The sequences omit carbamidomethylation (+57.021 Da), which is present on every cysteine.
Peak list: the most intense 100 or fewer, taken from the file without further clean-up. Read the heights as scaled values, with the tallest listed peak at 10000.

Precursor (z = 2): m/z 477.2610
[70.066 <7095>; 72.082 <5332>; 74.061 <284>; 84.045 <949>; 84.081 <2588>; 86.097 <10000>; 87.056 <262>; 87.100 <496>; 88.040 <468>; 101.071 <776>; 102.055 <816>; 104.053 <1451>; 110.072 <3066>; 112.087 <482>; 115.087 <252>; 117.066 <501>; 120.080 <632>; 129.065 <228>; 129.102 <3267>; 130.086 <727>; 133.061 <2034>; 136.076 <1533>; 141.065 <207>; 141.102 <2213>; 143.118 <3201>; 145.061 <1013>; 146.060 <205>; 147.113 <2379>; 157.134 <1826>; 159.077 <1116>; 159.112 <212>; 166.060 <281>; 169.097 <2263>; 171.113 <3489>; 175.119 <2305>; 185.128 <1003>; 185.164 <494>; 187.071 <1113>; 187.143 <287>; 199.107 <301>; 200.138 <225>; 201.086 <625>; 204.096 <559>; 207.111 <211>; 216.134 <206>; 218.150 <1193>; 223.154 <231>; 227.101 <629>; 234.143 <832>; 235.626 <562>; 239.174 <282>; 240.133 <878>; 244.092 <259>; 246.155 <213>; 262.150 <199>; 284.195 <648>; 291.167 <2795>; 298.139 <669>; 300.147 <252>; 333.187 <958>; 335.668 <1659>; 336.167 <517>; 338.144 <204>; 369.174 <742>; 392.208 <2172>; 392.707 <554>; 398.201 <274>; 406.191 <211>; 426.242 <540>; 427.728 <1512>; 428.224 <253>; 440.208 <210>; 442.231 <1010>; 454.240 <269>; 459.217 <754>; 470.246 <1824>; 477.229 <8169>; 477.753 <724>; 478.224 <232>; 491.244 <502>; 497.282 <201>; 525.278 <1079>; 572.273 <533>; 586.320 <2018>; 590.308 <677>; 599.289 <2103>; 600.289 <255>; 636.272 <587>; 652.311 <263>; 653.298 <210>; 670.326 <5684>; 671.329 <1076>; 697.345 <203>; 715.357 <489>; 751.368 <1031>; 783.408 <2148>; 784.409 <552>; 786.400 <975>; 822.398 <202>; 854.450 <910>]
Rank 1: VAIAEHSAR 0.99
Modifications: none | Elemental formula: C40H68N14O13 | Theoretical neutral mass: 952.5090 Da | Precursor error: -1.7 ppm | Cleavages seen: 8 of 8 | Source protein: Aminotransferase, classes I and II (MXAN_3751, Q1D5Z0) | Position in protein: 72-80 | Species: Myxococcus xanthus | Neutral mass: 952.507 Da | Stretches of unproven order: none
Labelled peaks: [(175.12, "y1"), (246.16, "y2"), (333.19, "y3"), (470.25, "y4"), (235.63, "y4(2+)"), (599.29, "y5"), (300.15, "y5(2+)"), (670.33, "y6"), (335.67, "y6(2+)"), (783.41, "y7"), (392.21, "y7(2+)"), (854.45, "y8"), (427.73, "y8(2+)"), (171.11, "b2"), (284.20, "b3"), (652.31, "y6-H2O"), (653.30, "y6-NH3"), (143.12, "a2"), (141.07, "int SA-H2O"), (157.13, "int AI-CO"), (159.08, "int SA"), (185.13, "int AI"), (201.09, "int AE"), (338.14, "int AEH"), (72.08, "immonium V"), (84.05, "immonium E-H2O"), (86.10, "immonium L/I"), (102.06, "immonium E"), (110.07, "immonium H"), (112.09, "immonium R-NH3"), (87.10, "immonium L/I M+1"), (336.17, "y6(2+) M+1"), (392.71, "y7(2+) M+1"), (600.29, "y5 M+1"), (671.33, "y6 M+1"), (784.41, "y7 M+1")]
Probably co-isolated: APAEPAAEAK, 2+, precursor 477.75. Ions: y1 147.11, b2 169.10, y2 218.15, b3 240.13, b4 369.17, y6 586.32, y7 715.36, y8 786.40

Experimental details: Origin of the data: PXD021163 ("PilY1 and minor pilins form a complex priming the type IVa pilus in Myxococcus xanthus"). organism=Myxococcus xanthus DK 1622. Sample details: strain: DK1622 derivative. Enzyme: trypsin. Source instrument: Q Exactive.